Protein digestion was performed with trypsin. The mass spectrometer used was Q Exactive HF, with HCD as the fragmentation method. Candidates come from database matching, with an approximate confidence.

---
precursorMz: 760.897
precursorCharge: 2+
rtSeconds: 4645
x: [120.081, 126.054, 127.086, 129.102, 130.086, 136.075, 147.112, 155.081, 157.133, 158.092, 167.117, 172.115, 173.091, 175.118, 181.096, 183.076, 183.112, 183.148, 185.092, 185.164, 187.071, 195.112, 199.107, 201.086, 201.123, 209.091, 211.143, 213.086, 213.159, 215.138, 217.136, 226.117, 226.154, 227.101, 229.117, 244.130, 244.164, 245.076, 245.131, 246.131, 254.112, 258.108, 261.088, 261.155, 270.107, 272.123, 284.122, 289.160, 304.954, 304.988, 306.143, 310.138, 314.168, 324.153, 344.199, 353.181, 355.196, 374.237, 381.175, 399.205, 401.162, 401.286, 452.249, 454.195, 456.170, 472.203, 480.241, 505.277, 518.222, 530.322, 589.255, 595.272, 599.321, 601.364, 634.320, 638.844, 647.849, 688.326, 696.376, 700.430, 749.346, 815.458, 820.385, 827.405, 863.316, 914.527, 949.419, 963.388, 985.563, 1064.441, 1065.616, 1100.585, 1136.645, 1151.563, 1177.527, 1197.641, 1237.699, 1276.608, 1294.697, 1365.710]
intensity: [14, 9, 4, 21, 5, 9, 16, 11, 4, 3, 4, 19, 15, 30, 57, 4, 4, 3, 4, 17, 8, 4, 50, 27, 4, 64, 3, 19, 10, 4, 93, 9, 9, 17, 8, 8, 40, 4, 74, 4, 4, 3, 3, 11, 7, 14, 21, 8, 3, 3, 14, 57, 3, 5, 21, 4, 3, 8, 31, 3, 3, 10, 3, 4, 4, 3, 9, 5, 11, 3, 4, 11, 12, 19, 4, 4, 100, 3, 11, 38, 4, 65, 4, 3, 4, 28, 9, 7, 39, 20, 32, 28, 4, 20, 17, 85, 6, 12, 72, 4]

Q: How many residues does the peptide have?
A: A total of 14 residues.

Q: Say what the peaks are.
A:
158.092 y1-NH3
167.117 int PP-CO
173.091 int AE-CO
175.118 y1
183.076 int AE-H2O
185.092 int PD-CO
187.071 int DA
195.112 int PP
199.107 a2
201.086 int AE
209.091 b2-H2O
213.086 int PD
227.101 b2
284.122 int PDA
306.143 b3-H2O
310.138 int PPD
314.168 int VDV
324.153 b3
381.175 int PPDA
401.162 int DAVD
401.286 y3
480.241 int PPDAV
518.222 b5-H2O
530.322 y4
589.255 b6-H2O
595.272 int PPDAVD
599.321 y11++
601.364 y5
638.844 y12-H2O++
647.849 y12++
688.326 b7-H2O
696.376 y13++
700.430 y6
815.458 y7
914.527 y8
985.563 y9
1100.585 y10
1197.641 y11
1294.697 y12

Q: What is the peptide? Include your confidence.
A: EPPPDAVDVAELLR (99%)

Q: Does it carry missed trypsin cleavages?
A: Missed cleavages: none.

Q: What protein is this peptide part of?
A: Malonyl-CoA-acyl carrier protein transacylase, mitochondrial (Mcat, Q8R3F5), residues 25 to 38.

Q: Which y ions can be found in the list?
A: y1, y3, y4, y5, y6, y7, y8, y9, y10, y11, y12 and y13.

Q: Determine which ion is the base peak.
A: m/z 647.849 is due to y12++, that is, the last 12 residues (PPDAVDVAELLR), charge 2+.